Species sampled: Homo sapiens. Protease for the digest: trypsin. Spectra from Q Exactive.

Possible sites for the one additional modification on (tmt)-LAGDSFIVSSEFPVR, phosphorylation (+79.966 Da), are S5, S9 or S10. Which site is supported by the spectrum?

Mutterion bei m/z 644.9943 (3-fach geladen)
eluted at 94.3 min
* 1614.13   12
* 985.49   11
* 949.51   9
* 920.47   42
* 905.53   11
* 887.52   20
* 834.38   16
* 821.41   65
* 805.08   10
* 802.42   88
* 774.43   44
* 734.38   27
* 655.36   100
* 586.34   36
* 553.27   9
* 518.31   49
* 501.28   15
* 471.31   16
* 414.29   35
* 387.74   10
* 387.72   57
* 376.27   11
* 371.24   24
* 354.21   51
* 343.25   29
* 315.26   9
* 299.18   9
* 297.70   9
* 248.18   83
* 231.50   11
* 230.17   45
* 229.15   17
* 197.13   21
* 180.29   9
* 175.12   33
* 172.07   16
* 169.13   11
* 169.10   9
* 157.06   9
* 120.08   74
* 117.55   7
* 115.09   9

What is seen for y7+ at 821.41 and y8+ at 920.47 fits S5 and does not fit S9. Checked against y6+ at 734.38, y7+ at 821.41 and y8+ at 920.47: S5 fits, no fit for S10. With the modification at S5, the peptide reads (tmt)-LAGDS(ph)FIVSSEFPVR.

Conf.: almost certain, 99%
Ions assigned:
  120.08 imm F
  169.13 internal-PV-CO
  175.12 y1+
  197.13 internal-PV
  230.17 intact tag
  315.26 a1+
  343.25 b1+
  354.21 y3-NH3+
  371.24 y3+
  414.29 b2+
  471.31 b3+
  501.28 y4-NH3+
  518.31 y4+
  586.34 b4+
  655.36 b5-H3PO4+
  734.38 y6+
  802.42 b6-H3PO4+
  821.41 y7+
  920.47 y8+